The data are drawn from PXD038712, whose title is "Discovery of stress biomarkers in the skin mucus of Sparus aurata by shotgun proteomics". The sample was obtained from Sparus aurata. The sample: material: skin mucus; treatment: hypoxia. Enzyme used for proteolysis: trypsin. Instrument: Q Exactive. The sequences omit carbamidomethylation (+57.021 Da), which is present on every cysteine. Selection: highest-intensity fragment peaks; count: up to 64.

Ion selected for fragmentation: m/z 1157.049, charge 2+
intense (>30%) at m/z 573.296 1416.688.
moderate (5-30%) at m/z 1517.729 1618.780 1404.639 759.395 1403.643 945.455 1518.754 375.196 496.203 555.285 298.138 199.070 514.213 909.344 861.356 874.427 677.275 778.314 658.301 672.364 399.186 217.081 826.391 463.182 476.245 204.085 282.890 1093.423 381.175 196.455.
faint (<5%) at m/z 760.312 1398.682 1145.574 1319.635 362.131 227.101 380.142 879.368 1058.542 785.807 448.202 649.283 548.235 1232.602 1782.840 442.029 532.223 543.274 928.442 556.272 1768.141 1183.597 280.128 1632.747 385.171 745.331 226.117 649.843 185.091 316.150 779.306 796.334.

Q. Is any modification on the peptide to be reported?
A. No, none to report.

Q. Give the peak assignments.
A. 573.296 y6; 1416.688 y15; 1517.729 y16; 1618.780 y17; 759.395 y8; 945.455 y10; 375.196 y4; 555.285 y6-H2O; 298.138 b3-H2O; 199.070 b2-H2O; 514.213 b5-H2O; 874.427 y9; 677.275 b6-H2O; 778.314 b7-H2O; 672.364 y7; 399.186 b4-H2O; 217.081 b2; 476.245 y5; 1398.682 y15-H2O; 1145.574 y12; 1319.635 y14; 362.131 internal TDY-H2O; 380.142 internal TDY; 879.368 b8-H2O; 1058.542 y11; 1232.602 y13; 532.223 b5; 543.274 internal PSSSLA; 556.272 y6-NH3; 185.091 internal PS; 316.150 b3; 796.334 b7

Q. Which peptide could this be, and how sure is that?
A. ESVTDYTTPSSSLADSVPTGGNK (90%)

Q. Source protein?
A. Proline rich coiled-coil 2C (PRRC2C, A0A671UYW5), residues 2130 to 2152.

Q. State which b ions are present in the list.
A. b2, b3, b5 and b7.

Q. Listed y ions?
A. y4, y5, y6, y7, y8, y9, y10, y11, y12, y13, y14, y15, y16 and y17.